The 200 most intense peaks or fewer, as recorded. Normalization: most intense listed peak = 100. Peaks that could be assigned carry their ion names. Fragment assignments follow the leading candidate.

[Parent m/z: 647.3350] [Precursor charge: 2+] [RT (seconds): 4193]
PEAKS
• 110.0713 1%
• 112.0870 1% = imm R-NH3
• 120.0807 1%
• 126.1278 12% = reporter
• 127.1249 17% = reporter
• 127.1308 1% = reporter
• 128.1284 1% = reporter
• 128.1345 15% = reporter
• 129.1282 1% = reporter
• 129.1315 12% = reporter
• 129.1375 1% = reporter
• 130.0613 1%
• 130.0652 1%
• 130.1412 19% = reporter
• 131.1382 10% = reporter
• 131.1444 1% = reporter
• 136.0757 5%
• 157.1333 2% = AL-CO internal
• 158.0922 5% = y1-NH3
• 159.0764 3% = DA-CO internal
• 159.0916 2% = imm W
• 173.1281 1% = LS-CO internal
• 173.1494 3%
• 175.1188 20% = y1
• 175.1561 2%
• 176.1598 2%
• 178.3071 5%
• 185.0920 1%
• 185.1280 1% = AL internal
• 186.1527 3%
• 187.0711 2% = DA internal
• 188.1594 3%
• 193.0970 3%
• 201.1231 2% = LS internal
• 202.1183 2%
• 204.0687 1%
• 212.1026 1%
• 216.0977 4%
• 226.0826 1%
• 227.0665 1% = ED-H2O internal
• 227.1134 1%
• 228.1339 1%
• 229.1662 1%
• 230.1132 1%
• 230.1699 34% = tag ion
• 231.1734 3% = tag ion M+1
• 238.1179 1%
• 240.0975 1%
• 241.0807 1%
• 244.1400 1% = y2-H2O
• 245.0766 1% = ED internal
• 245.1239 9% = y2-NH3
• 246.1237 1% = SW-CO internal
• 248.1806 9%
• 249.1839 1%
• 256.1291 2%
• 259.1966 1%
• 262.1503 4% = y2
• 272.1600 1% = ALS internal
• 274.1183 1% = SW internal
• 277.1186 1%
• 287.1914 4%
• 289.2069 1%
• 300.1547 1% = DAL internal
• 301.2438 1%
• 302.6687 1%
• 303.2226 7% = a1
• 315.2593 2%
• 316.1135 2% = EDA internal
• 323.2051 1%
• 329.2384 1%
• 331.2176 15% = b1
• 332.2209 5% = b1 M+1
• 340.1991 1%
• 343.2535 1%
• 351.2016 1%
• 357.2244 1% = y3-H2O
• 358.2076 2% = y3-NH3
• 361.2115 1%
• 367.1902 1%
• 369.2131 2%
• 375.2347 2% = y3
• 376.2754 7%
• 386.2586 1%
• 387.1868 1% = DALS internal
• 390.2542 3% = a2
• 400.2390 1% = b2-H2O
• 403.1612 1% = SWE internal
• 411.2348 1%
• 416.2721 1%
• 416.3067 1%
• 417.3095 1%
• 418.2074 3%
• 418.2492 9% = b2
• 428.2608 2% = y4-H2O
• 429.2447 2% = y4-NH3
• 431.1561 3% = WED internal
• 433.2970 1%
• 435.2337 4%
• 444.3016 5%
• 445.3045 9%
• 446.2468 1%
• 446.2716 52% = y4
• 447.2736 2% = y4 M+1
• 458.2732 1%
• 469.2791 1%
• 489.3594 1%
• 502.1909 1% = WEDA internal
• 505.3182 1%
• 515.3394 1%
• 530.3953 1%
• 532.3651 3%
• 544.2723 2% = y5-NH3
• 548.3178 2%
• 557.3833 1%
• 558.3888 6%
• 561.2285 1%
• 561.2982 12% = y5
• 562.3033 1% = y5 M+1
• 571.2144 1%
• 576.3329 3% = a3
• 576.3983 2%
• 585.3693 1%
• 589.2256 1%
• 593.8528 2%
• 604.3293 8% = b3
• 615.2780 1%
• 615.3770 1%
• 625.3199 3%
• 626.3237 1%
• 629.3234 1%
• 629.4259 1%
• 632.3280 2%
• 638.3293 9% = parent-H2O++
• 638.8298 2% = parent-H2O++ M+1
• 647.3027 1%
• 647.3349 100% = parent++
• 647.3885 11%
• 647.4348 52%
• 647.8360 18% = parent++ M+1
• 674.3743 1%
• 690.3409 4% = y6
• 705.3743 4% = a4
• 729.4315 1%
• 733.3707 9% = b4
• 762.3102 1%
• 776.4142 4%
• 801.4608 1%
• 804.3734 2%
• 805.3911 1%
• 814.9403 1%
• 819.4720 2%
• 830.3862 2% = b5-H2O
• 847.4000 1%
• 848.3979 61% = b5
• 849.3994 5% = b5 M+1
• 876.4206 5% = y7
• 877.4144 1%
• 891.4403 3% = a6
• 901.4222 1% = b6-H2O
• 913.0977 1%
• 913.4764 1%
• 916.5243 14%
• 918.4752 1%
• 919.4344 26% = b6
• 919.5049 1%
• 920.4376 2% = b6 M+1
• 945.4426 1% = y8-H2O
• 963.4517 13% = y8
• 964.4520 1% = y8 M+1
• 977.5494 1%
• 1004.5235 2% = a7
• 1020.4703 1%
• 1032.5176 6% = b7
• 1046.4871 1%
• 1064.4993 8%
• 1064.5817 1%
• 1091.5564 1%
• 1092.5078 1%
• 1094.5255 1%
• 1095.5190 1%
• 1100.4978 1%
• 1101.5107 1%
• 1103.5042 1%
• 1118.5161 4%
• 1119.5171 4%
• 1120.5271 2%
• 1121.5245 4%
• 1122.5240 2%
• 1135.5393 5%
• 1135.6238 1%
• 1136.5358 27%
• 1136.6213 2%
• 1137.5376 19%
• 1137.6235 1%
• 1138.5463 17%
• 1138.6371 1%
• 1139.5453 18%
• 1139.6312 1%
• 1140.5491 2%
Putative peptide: (tmt)-TSWEDALSR
Conf.: confident
PTMs: a TMT 6/10/11-plex tag on the N-terminus
Elemental formula: C53[13C]4H89N14[15N]O19
Theoretical neutral mass: 1292.6564 Da
Error: -0.7 ppm
Intensity explained: 61%
Bonds covered: 8 of 8
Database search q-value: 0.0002
Protein match: NADH-ubiquinone oxidoreductase 75 kDa subunit, mitochondrial (Ndufs1, Q91VD9)
Location: 317-325
Protein's organism: Mus musculus
Cleavage: one end was not made by the enzyme
Order not fixed by the main ion series: none

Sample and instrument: Sample from Mus musculus. Conditions of this sample: material: jejunal tissue. Proteins were proteolysed with trypsin. Spectra were recorded on Orbitrap Fusion Lumos using HCD fragmentation.